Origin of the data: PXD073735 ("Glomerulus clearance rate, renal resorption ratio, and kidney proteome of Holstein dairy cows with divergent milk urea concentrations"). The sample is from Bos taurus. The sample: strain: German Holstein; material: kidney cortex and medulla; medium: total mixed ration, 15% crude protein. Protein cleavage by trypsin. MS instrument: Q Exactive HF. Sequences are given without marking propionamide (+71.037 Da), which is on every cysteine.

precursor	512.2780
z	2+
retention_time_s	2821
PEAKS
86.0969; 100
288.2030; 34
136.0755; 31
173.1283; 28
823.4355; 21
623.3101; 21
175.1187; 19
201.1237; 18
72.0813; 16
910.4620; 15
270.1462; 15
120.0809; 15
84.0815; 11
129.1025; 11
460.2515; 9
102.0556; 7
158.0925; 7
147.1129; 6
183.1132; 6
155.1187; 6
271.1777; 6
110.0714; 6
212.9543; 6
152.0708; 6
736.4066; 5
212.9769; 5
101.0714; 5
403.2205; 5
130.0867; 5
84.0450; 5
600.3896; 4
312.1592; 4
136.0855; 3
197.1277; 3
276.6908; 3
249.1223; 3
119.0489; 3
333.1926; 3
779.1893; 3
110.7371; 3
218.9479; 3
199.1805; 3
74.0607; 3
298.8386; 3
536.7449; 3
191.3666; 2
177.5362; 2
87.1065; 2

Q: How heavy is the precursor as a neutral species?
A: Using (m/z − 1.00728) × 2, the mass is 1022.541 Da.

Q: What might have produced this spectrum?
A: ISSLYGDLR (99%)

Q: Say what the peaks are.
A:
immonium L/I	86.0969
immonium Y	136.0755
y1-NH3	158.0925
a2	173.1283
y1	175.1187
b2-H2O	183.1132
b2	201.1237
b3-H2O	270.1462
y2-NH3	271.1777
y2	288.2030
y5^2	312.1592
y4	460.2515
y5	623.3101
y6	736.4066
y7	823.4355
y8	910.4620

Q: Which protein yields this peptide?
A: Succinate dehydrogenase [ubiquinone] flavoprotein subunit, mitochondrial (SDHA, P31039), residues 540 to 548.

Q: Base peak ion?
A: m/z 86.0969 is assigned as immonium L/I, that is, the immonium ion of leucine or isoleucine.

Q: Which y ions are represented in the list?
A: y1, y2, y4, y5, y6, y7 and y8.